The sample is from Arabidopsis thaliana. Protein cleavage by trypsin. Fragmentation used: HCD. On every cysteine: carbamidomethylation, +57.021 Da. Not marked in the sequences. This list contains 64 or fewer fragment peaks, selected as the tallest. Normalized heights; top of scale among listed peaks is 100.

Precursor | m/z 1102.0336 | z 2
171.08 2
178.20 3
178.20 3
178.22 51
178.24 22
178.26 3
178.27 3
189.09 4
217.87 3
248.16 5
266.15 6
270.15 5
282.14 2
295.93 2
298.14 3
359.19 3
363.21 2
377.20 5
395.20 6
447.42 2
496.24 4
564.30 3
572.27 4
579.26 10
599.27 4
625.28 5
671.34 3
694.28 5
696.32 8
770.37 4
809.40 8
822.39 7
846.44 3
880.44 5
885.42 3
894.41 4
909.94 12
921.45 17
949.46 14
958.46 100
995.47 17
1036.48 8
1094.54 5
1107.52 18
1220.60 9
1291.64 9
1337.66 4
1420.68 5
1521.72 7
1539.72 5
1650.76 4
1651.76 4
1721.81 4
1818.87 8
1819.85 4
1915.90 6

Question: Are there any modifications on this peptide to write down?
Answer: None.

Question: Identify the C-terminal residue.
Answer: Lysine, i.e. K.

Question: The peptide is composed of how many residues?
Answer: It has 21 residues.

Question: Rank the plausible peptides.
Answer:
1. STVPPAETEAIADVKDSDETK | near certain, 99%

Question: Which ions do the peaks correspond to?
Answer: b2-18 at 171.08, b2 at 189.09, y2 at 248.16, internal-PPA at 266.15, b3-18 at 270.15, internal-PAE at 298.14, y3-18 at 359.19, y3 at 377.20, internal-PPAE at 395.20, internal-PPAET at 496.24, y5 at 579.26, internal-PAETEA at 599.27, internal-PPAETE at 625.28, y6 at 694.28, y7 at 822.39, b9-18 at 894.41, y17^2+ at 909.94, y8 at 921.45, y18-18^2+ at 949.46, y18^2+ at 958.46, y9 at 1036.48, y10 at 1107.52, y11 at 1220.60, y12 at 1291.64, y13 at 1420.68, y14 at 1521.72, y15 at 1650.76, y15 isotope at 1651.76, y16 at 1721.81, y17 at 1818.87, y18 at 1915.90

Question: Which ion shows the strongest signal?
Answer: At m/z 958.46 the ion is y18^2+, which denotes the last 18 residues (PPAETEAIADVKDSDETK), charge 2+.

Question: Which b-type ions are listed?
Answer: b2.

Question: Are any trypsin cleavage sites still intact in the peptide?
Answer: The enzyme failed to cut after K15, giving a count of 1.

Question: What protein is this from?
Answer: Is a member of the PF|00364 Biotin-requiring enzymes family (BLP1, Q8VZ68), residues 59 to 79 (other genes whose proteins hold it: 1).